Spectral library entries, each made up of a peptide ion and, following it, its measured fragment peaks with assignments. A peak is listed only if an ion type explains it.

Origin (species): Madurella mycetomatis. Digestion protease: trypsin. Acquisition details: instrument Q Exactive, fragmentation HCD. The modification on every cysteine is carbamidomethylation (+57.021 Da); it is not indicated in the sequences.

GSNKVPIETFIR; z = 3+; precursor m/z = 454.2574
158.093: 14 [y1-NH3]
175.119: 98 [y1]
183.149: 46 [internal PI-CO]
197.129: 8 [internal VP]
211.145: 15 [internal PI]
221.128: 51 [internal TF-CO]
241.094: 8 [b3-H2O]
243.145: 10 [internal NK]
249.123: 25 [internal TF]
271.177: 27 [y2-NH3]
288.203: 33 [y2]
292.164: 15 [b6²⁺]
340.186: 10 [internal PIE]
342.215: 11 [internal NKV]
369.187: 12 [b4-H2O]
387.200: 24 [b4]
429.245: 11 [y7-H2O²⁺]
435.273: 32 [y3]
458.272: 12 [a5]
468.257: 64 [b5-H2O]
486.267: 100 [b5]
519.292: 8 [y4-NH3]
536.321: 81 [y4]
583.320: 14 [b6]
647.355: 46 [y5-H2O]
665.363: 90 [y5]
778.442: 15 [y6]
875.496: 26 [y7]
Confidence: very strong, 99%

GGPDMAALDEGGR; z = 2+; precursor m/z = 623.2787
155.081: 12 [internal GP]
158.092: 10 [y1-NH3]
175.118: 26 [y1]
185.092: 14 [internal PD-CO]
201.123: 18 [internal LD-CO]
212.102: 14 [b3]
213.087: 62 [internal PD]
229.119: 15 [internal LD]
245.077: 8 [internal DE]
270.108: 22 [internal GPD]
272.135: 10 [y3-NH3]
289.161: 29 [y3]
327.130: 17 [b4]
400.194: 8 [y4-H2O]
418.205: 67 [y4]
533.229: 27 [y5]
646.315: 43 [y6]
717.352: 97 [y7]
788.392: 100 [y8]
919.431: 37 [y9]
1034.458: 30 [y10]
Confidence: very strong, 99%